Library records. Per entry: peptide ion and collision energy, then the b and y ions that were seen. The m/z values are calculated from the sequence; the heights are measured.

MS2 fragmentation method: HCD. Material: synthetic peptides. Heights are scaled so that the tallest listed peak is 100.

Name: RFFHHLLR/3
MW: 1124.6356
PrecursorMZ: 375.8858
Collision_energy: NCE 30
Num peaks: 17
175.119 59 y1
269.677 85 y4++
288.203 37 y2
294.656 2 b4++
304.177 13 b2
338.206 6 y5++
363.185 9 b5++
401.287 100 y3
411.740 2 y6++
419.727 3 b6++
451.245 43 b3
485.275 3 y7++
538.346 46 y4
588.304 49 b4
675.405 5 y5
725.363 4 b5
822.473 2 y6

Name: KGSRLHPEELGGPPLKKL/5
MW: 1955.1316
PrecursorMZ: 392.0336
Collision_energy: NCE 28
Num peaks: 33
132.102 8 y1
227.138 1 b6+++
260.197 28 y2
299.718 5 y5++
302.503 6 b8+++
308.208 4 y9+++
340.204 71 b6++
345.517 18 b9+++
348.244 34 y6++
376.755 9 y7++
383.212 11 b10+++
388.292 28 y3
388.730 4 b7++
402.219 24 b11+++
405.266 62 y8++
421.226 13 b12+++
426.587 73 y12+++
453.251 24 b8++
461.808 16 y9++
501.376 14 y4
517.773 100 b9++
526.329 11 y10++
542.341 1 b5
574.315 11 b10++
590.850 7 y11++
598.429 74 y5
602.825 17 b11++
631.336 15 b12++
639.377 1 y12++
679.400 8 b6
695.481 6 y6
752.503 1 y7
809.524 8 y8

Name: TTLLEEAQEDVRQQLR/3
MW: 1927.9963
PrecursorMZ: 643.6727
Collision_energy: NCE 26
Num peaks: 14
203.103 18 b2
316.187 10 b3
400.248 8 y6++
429.271 4 b4
522.283 1 y8++
586.313 7 y9++
621.831 20 y10++
686.352 36 y11++
687.356 6 b6
750.874 99 y12++
758.393 1 b7
807.416 100 y13++
863.958 85 y14++
914.482 4 y15++

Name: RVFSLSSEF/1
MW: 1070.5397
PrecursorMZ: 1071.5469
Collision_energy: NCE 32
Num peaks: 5
256.177 11 b2
603.361 14 b5
690.393 11 b6
777.425 11 b7
906.468 100 b8

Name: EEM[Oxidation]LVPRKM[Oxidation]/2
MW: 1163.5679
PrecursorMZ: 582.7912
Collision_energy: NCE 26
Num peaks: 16
166.053 16 y1
259.092 4 b2
274.155 1 y4++
294.148 1 y2
406.128 14 b3
450.249 2 y3
453.749 25 y7++
500.268 2 b8++
518.270 8 y8++
519.212 15 b4
547.302 100 y4
618.280 13 b5
646.370 22 y5
759.455 15 y6
871.434 1 b7
906.490 5 y7

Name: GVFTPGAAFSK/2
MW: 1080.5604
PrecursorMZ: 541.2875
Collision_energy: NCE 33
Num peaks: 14
147.113 4 y1
157.097 11 b2
234.145 8 y2
304.166 12 b3
339.184 36 y7++
381.213 11 y3
389.708 3 y8++
405.213 6 b4
452.250 9 y4
523.287 5 y5
580.309 16 y6
677.362 100 y7
778.409 18 y8
925.478 13 y9

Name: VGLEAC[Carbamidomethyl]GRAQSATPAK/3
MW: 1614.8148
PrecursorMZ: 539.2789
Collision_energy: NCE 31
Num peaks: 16
147.113 10 y1
157.097 9 b2
218.150 2 y2
270.181 6 b3
315.203 26 y3
399.224 3 b4
416.250 3 y4
493.773 7 y10++
521.759 1 b10++
565.275 1 b11++
573.788 20 y11++
600.793 3 b12++
609.306 66 y12++
673.828 71 y13++
730.370 25 y14++
758.880 100 y15++

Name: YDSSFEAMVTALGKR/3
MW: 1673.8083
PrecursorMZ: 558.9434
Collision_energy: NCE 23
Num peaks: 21
175.119 1 y1
279.098 30 b2
323.206 1 y6++
360.235 2 y3
366.130 4 b3
438.260 1 y8++
453.162 1 b4
473.319 1 y4
473.779 4 y9++
538.300 9 y10++
544.357 2 y5
600.230 1 b5
611.834 19 y11++
645.404 6 y6
655.350 16 y12++
698.866 100 y13++
744.473 4 y7
756.380 40 y14++
800.310 1 b7
875.513 2 y8
946.550 3 y9

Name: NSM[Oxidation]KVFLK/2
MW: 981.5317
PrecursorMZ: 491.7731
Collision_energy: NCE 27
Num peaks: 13
147.113 100 y1
202.082 11 b2
260.197 22 y2
349.118 4 b3
391.236 4 y6++
407.265 21 y3
434.752 39 y7++
506.334 13 y4
576.281 12 b5
634.429 6 y5
723.349 15 b6
781.464 12 y6
836.433 19 b7